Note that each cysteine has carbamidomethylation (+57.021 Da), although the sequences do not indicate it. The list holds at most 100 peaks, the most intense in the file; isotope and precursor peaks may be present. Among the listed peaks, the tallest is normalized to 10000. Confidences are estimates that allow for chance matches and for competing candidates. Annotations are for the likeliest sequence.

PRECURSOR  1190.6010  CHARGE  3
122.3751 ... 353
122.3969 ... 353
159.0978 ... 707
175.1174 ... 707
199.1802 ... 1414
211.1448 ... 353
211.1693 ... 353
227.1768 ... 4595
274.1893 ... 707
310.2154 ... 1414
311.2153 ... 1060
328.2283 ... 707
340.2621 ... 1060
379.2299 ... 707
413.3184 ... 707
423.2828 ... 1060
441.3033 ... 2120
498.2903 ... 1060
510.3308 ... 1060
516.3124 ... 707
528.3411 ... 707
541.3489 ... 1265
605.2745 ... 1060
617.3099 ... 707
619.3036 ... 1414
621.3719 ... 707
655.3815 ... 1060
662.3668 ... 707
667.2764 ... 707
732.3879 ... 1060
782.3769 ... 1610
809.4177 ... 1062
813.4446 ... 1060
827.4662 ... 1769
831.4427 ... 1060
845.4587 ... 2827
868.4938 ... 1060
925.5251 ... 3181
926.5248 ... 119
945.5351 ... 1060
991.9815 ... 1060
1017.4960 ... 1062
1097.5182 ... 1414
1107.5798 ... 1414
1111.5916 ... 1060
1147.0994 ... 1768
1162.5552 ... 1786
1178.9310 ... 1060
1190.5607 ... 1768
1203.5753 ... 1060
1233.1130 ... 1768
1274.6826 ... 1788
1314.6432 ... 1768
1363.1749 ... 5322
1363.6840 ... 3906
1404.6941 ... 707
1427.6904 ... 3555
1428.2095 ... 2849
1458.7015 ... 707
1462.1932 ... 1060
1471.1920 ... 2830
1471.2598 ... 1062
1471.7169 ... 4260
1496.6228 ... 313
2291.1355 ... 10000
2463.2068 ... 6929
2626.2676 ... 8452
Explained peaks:
2291.1355,y20
2626.2676,y23
2463.2068,y22
1363.1749,y24 2+
227.1768,b2
1363.6840,y24 2+ iso1
1427.6904,y25 2+
925.5251,y9
1471.1920,y26 2+
845.4587,b8
441.3033,b4
1274.6826,y11
827.4662,b8-H2O
1314.6432,b23-NH3 2+
199.1802,a2
1107.5798,b10
541.3489,y5
340.2621,b3
510.3308,b5-H2O
655.3815,y6
868.4938,y8
1111.5916,y10
1203.5753,y21 2+
1462.1932,y26-H2O 2+
175.1174,y1
274.1893,y2
528.3411,b5
211.1448,int PL
926.5248,y9 iso1
Putative IDs: {"ILLTSTSEVYGDPLVHPQTEDYWGNVNPIGVR": "secure, 99%"}
Mods: none | Chemical formula: C161H245N41O51 | Mass error: -0.7 ppm | Matched intensity: 63% | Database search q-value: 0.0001 | Protein: UDP-glucuronate decarboxylase (CEY00_Acc03670, A0A2R6RTC5) | Protein positions: 136-167 | Organism: Actinidia chinensis | Neutral mass: 3568.781 Da | Order taken from the database: P13-D21, N25-V26, P28-G30

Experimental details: The sample under study is from Actinidia chinensis. Sample conditions: material: extracellular vesicles from pollen; treatment: germinated pollen; medium: germination medium (10% sucrose, boric acid, calcium nitrate). For digestion, trypsin was used. The instrument in this experiment was TripleTOF 6600.